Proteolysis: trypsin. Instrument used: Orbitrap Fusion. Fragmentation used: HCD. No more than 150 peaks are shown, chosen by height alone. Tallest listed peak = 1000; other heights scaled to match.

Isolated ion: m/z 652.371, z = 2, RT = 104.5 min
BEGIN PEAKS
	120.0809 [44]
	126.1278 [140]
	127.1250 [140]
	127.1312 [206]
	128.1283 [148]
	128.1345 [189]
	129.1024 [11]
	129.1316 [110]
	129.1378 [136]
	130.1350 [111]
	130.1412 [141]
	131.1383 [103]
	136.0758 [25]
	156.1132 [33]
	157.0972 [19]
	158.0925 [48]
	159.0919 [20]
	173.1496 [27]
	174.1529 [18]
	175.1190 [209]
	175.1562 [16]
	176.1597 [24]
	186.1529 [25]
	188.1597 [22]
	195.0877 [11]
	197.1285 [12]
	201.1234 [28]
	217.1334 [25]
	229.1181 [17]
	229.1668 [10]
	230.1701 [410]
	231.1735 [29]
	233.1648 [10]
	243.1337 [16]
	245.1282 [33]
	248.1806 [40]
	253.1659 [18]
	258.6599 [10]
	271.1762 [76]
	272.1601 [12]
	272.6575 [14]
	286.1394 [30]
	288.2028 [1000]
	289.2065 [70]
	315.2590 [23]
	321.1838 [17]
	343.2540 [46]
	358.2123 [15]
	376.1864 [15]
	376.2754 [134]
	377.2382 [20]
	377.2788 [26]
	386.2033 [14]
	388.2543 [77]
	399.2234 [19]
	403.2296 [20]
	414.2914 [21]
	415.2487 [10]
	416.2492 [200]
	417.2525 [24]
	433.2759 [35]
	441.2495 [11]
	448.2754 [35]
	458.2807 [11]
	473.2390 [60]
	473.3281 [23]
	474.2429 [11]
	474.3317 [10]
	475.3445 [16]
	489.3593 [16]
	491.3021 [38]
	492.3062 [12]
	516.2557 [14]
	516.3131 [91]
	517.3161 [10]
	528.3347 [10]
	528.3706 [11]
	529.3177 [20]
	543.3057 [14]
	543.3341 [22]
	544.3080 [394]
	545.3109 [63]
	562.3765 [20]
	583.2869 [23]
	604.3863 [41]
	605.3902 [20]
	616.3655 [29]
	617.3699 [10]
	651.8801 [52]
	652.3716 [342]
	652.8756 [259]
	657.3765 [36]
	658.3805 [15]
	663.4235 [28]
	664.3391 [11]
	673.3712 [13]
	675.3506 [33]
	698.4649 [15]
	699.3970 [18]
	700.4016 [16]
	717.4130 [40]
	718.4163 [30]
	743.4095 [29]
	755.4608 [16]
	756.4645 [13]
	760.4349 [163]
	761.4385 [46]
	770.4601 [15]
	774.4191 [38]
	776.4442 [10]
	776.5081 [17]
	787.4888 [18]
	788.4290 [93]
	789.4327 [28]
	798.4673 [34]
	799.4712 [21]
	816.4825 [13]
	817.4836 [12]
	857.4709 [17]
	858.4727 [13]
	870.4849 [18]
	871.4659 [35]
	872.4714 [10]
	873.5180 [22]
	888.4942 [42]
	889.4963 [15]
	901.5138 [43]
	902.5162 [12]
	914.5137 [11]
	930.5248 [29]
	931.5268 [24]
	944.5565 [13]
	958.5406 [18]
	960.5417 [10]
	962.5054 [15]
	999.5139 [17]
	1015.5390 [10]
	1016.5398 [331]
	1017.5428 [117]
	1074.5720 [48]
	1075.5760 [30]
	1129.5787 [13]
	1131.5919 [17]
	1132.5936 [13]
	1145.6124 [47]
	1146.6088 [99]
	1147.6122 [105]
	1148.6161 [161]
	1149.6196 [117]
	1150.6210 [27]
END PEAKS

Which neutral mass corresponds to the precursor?
1302.727 Da [(m/z − 1.00728) × 2].

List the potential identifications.
- [TMT6plex]-WQPFLDLR, near certain

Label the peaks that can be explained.
* 120.0809 = immonium F
* 126.1278 = tag reporter
* 127.1250 = tag reporter
* 127.1312 = tag reporter
* 128.1283 = tag reporter
* 128.1345 = tag reporter
* 129.1316 = tag reporter
* 129.1378 = tag reporter
* 130.1350 = tag reporter
* 130.1412 = tag reporter
* 131.1383 = tag reporter
* 158.0925 = y1-17
* 159.0919 = immonium W
* 175.1190 = y1
* 201.1234 = int LD-28
* 217.1334 = int PF-28
* 229.1181 = int LD
* 230.1701 = cleaved tag
* 231.1735 = cleaved tag 13C
* 245.1282 = int PF
* 258.6599 = y4^2
* 271.1762 = y2-17
* 288.2028 = y2
* 289.2065 = y2 13C
* 358.2123 = int PFL
* 376.1864 = int FLD
* 386.2033 = y3-17
* 388.2543 = a1
* 403.2296 = y3
* 416.2492 = b1
* 417.2525 = b1 13C
* 473.2390 = int PFLD
* 474.2429 = int PFLD 13C
* 516.3131 = y4
* 517.3161 = y4 13C
* 544.3080 = b2
* 545.3109 = b2 13C
* 652.3716 = precursor^2
* 652.8756 = precursor^2 13C
* 743.4095 = y6-17
* 760.4349 = y6
* 761.4385 = y6 13C
* 788.4290 = b4
* 789.4327 = b4 13C
* 870.4849 = y7-18
* 871.4659 = y7-17
* 872.4714 = y7-17 13C
* 873.5180 = a5
* 888.4942 = y7
* 889.4963 = y7 13C
* 901.5138 = b5
* 902.5162 = b5 13C
* 999.5139 = b6-17
* 1016.5398 = b6
* 1017.5428 = b6 13C

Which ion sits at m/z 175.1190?
At m/z 175.1190 the ion is y1, which denotes the last residue (R), charge 1+.